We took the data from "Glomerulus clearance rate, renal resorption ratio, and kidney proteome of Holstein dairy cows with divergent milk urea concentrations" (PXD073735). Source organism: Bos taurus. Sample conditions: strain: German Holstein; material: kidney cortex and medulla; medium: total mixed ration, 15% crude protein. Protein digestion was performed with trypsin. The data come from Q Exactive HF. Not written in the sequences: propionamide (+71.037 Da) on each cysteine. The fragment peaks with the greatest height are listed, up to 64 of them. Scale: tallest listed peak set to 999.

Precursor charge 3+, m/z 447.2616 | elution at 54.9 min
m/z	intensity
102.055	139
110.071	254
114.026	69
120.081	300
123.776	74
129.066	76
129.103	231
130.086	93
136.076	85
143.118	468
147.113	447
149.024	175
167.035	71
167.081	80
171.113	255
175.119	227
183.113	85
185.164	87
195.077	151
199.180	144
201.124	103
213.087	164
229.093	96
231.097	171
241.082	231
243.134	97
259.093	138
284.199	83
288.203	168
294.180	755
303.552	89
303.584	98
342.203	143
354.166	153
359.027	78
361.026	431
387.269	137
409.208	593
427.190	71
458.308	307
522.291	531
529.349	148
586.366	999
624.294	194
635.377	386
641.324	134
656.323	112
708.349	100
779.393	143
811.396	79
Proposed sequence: AVLENNLGAAVLR
Conf.: secure, 99%
Modified residues: none; Backbone bonds with an ion: 9 of 12; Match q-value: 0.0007; Protein's organism: Bos taurus; Measured neutral mass: 1338.763 Da
Fragment annotation: 102.06 (imm(E)), 143.12 (a2), 171.11 (b2), 175.12 (y1), 284.20 (b3), 288.20 (y2), 342.20 (internal VLE), 387.27 (y3), 458.31 (y4), 529.35 (y5), 586.37 (y6), 624.29 (b6-NH3), 641.32 (b6)